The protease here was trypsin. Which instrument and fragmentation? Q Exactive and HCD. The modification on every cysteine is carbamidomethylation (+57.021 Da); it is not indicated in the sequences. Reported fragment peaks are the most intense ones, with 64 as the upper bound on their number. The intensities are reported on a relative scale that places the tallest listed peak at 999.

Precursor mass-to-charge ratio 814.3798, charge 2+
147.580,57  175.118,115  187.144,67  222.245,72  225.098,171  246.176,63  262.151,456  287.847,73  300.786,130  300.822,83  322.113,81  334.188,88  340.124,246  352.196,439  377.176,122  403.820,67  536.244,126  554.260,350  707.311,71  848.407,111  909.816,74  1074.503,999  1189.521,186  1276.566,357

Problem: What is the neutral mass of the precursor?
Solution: It comes to 1626.745 Da, via (m/z − 1.00728) × 2.

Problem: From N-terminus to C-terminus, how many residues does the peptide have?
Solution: 15 residues long.

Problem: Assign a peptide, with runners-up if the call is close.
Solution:
#1 TLHSDPEGSVIDDSR: 99%

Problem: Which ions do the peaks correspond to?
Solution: 175.118 y1 | 187.144 a2 | 225.098 internal HS | 262.151 y2 | 322.113 internal HSD-H2O | 334.188 b3-H2O | 340.124 internal HSD | 352.196 b3 | 377.176 y3 | 536.244 b5-H2O | 554.260 b5 | 707.311 y13++ | 848.407 y8 | 1074.503 y10 | 1189.521 y11 | 1276.566 y12

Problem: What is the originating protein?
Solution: AH receptor-interacting protein (Aip, Q5FWY5), residues 40 to 54.

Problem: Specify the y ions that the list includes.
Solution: y1, y2, y3, y8, y10, y11, y12 and y13.